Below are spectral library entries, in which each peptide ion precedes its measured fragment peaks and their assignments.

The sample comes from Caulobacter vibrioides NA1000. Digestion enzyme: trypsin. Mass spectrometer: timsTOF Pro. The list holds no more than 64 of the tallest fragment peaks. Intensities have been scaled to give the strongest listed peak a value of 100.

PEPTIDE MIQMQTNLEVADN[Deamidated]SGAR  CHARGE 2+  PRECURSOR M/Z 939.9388
1) 217.132 17
2) 217.137 9 a2
3) 244.163 5
4) 303.177 7 y3
5) 361.158 6
6) 373.192 46 b3
7) 390.208 37 y4
8) 401.182 5
9) 440.157 6
10) 476.237 5 a4
11) 504.215 5
12) 504.228 5 b4
13) 505.235 34 y5
14) 521.254 9
15) 544.262 5
16) 550.219 5
17) 582.295 5
18) 603.253 5
19) 603.296 5
20) 620.249 5
21) 620.268 32 y6
22) 620.797 5
23) 622.249 5
24) 632.291 9 b5
25) 673.293 5 y7-H2O
26) 682.278 7
27) 688.325 9 y13++
28) 691.295 59 y7
29) 697.854 9
30) 699.319 9
31) 715.328 7 b6-H2O
32) 716.317 9 b6-NH3
33) 718.335 9
34) 733.336 23 b6
35) 790.367 38 y8
36) 800.367 8
37) 808.871 16 y15-H2O++
38) 819.379 7 a7
39) 829.357 25 b7-H2O
40) 846.710 5
41) 847.370 11 b7
42) 879.409 6
43) 907.473 6
44) 918.431 6
45) 919.415 25 y9
46) 922.918 10
47) 957.482 11
48) 960.457 12 b8
49) 1032.501 10 y10
50) 1034.487 5
51) 1089.489 14 b9
52) 1146.523 9 y11
53) 1146.562 11
54) 1161.578 5
55) 1247.600 13 y12
56) 1248.583 11
57) 1375.626 13 y13
58) 1376.651 29
59) 1634.741 16 y15
60) 1860.846 35
61) 1876.800 8
62) 1876.904 16
63) 1878.868 100 precursor
64) 1879.906 83
Probability correct: 99%

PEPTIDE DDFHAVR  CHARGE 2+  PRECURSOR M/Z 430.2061
1) 217.095 4
2) 235.110 9
3) 239.114 8
4) 241.062 6
5) 241.643 6 y4++
6) 242.143 7
7) 244.165 4
8) 256.094 5
9) 257.139 11
10) 257.162 7 y2-NH3
11) 268.107 5
12) 271.110 6
13) 274.189 6 y2
14) 284.173 5
15) 290.163 10
16) 297.653 5
17) 298.164 7
18) 306.172 5
19) 310.189 8
20) 315.176 6 y5++
21) 315.224 4
22) 315.676 6
23) 322.110 6
24) 328.194 8 y3-NH3
25) 334.108 5
26) 336.143 5
27) 345.224 84 y3
28) 355.692 5
29) 356.212 7
30) 366.137 4
31) 372.171 6
32) 372.694 24 y6++
33) 374.647 6
34) 380.150 5
35) 383.223 10
36) 386.182 5
37) 386.220 5
38) 392.215 4
39) 413.165 5
40) 422.168 6
41) 434.243 5
42) 465.268 17
43) 466.244 5
44) 470.169 7
45) 482.284 100 y4
46) 486.180 6
47) 487.201 8
48) 494.187 5
49) 511.215 5
50) 516.176 5
51) 516.194 4
52) 534.303 4
53) 543.335 5
54) 559.226 5
55) 586.219 5 b5
56) 593.256 4
57) 623.273 6
58) 629.351 26 y5
59) 696.337 4
60) 714.240 4
61) 737.341 4
62) 754.366 9
63) 823.379 10
64) 859.407 18 precursor
Probability correct: 98%

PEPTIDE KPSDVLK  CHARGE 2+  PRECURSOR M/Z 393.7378
1) 208.141 4 b2-H2O
2) 226.155 4 b2
3) 228.133 5
4) 240.144 6
5) 242.180 3
6) 248.138 4
7) 254.113 4
8) 260.194 7 y2
9) 266.112 7
10) 274.138 3
11) 282.106 12
12) 296.158 3 b3-NH3
13) 300.116 61
14) 302.133 6 internal SDV
15) 319.152 3
16) 325.224 3
17) 326.152 7
18) 329.693 25 y6++
19) 338.928 3
20) 339.208 4
21) 344.149 3
22) 356.161 3
23) 359.267 10 y3
24) 360.265 5
25) 364.201 3
26) 366.210 3
27) 371.193 83
28) 385.221 3 precursor-NH3++
29) 396.186 3
30) 399.186 70 internal PSDV
31) 399.221 4
32) 410.200 11 b4-H2O
33) 411.181 4 b4-NH3
34) 412.187 13
35) 413.202 8
36) 428.216 27 b4
37) 440.273 3
38) 448.224 4
39) 454.191 3
40) 478.261 3
41) 481.234 3
42) 482.266 3
43) 484.276 27
44) 495.255 3
45) 499.286 19 a5
46) 509.267 6 b5-H2O
47) 510.249 10 b5-NH3
48) 512.267 24 internal PSDVL
49) 527.279 29 b5
50) 529.296 4
51) 531.277 3
52) 531.302 3
53) 532.292 3
54) 543.305 6 y5-H2O
55) 553.306 4
56) 561.322 30 y5
57) 569.281 3
58) 571.313 6
59) 622.350 4 b6-H2O
60) 624.364 4
61) 628.359 4
62) 640.361 13 b6
63) 658.376 100 y6
64) 658.561 4
Probability correct: 95%

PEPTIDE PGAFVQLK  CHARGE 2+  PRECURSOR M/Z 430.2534
1) 203.109 8
2) 226.114 10 b3
3) 233.162 9
4) 238.121 7
5) 245.687 6
6) 247.141 8
7) 260.198 10 y2
8) 264.167 7
9) 276.131 8 internal GAF
10) 286.184 10
11) 318.183 11
12) 323.219 9
13) 337.152 10
14) 344.196 8
15) 345.190 66 a4
16) 345.204 6
17) 350.965 15
18) 351.701 12
19) 361.227 8
20) 367.229 7
21) 370.240 20 y3-H2O
22) 370.251 14
23) 371.230 44 y3-NH3
24) 372.198 12
25) 372.217 7
26) 373.181 36 b4
27) 375.202 41 internal FVQ
28) 388.256 17 y3
29) 402.223 8
30) 404.201 8
31) 416.273 7
32) 418.282 13
33) 421.644 11
34) 440.263 8
35) 444.253 43
36) 444.265 14
37) 446.237 15 internal AFVQ
38) 452.293 7
39) 460.280 8
40) 469.282 6
41) 472.250 46 b5
42) 485.223 14
43) 488.324 18
44) 489.276 32
45) 497.297 9
46) 503.263 28
47) 505.310 8
48) 508.183 8
49) 549.246 8
50) 581.321 8
51) 592.358 8
52) 600.310 12 b6
53) 615.229 11
54) 616.357 7
55) 624.317 8
56) 634.379 9 y5
57) 635.392 16
58) 685.411 8
59) 686.411 9
60) 705.426 67 y6
61) 706.415 10
62) 733.429 7
63) 745.424 18 y7-NH3
64) 762.447 100 y7
Probability correct: 99%